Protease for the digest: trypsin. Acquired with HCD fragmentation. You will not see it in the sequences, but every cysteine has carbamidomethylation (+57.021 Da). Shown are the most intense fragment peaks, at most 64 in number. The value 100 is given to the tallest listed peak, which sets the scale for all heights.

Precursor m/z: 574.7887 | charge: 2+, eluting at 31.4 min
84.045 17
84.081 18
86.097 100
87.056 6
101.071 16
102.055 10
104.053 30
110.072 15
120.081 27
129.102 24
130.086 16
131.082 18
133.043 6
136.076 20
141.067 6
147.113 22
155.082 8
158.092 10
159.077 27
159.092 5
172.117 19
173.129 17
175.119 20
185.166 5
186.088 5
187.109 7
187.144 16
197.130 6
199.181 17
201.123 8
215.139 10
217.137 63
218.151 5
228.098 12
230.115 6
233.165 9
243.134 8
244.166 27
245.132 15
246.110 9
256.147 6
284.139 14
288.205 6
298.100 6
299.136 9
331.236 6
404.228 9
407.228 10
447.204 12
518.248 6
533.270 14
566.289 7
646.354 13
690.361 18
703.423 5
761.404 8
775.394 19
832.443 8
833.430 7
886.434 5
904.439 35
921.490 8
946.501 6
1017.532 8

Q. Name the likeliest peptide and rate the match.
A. TGSAAAPWYPK (90%)

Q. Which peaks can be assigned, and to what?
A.
147.113 y1
244.166 y2
407.228 y3
690.361 y5
761.404 y6
832.443 y7
159.077 b2
246.110 b3
129.102 y1-H2O
130.086 y1-NH3
141.067 b2-H2O
228.098 b3-H2O
299.136 b4-H2O
131.082 a2
230.115 internal SAA
447.204 internal PWY
84.081 imm. K-NH3
136.076 imm. Y
159.092 imm. W

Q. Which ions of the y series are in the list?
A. y1, y2, y3, y5, y6 and y7.

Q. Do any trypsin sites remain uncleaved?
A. No, none.

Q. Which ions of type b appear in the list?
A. b2 and b3.

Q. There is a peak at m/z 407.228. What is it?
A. The peak at m/z 407.228 belongs to y3, i.e. the last 3 residues (YPK), charge 1+.